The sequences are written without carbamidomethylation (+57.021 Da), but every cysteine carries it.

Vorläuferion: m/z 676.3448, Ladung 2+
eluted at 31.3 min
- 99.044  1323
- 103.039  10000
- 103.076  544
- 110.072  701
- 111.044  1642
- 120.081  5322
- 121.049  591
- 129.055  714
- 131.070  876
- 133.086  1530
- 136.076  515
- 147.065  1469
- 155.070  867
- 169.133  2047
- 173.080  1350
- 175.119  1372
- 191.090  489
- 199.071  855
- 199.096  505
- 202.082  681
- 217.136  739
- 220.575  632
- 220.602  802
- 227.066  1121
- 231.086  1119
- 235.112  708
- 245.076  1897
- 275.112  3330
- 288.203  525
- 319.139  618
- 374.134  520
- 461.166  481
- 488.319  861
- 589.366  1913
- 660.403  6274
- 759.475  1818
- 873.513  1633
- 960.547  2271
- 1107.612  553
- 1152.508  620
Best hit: EDFSNVATSIIR, probability 99%
PTMs: none | Error: -2.1 ppm | Matched intensity: 44% | Bond coverage: 9 of 11 | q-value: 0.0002 | Measured neutral mass: 1350.675 Da | Order not fixed by the main ion series: E1-D2, S9-I10
Interpreted peaks:
* 175.119 = y1
* 288.203 = y2
* 488.319 = y4
* 589.366 = y5
* 660.403 = y6
* 759.475 = y7
* 873.513 = y8
* 960.547 = y9
* 1107.612 = y10
* 245.076 = b2
* 227.066 = b2-H2O
* 374.134 = b3-H2O
* 461.166 = b4-H2O
* 202.082 = int(SN)
* 120.081 = imm(F)

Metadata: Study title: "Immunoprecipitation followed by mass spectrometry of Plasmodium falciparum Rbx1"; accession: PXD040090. The sample analysed here came from Plasmodium falciparum 3D7. Sample conditions: treatment: Myc-Trap immunoprecipitation; extract: anti-Myc immunoprecipitate eluate. The sample was digested using trypsin. Precursors were fragmented using HCD; instrument: Q Exactive HF.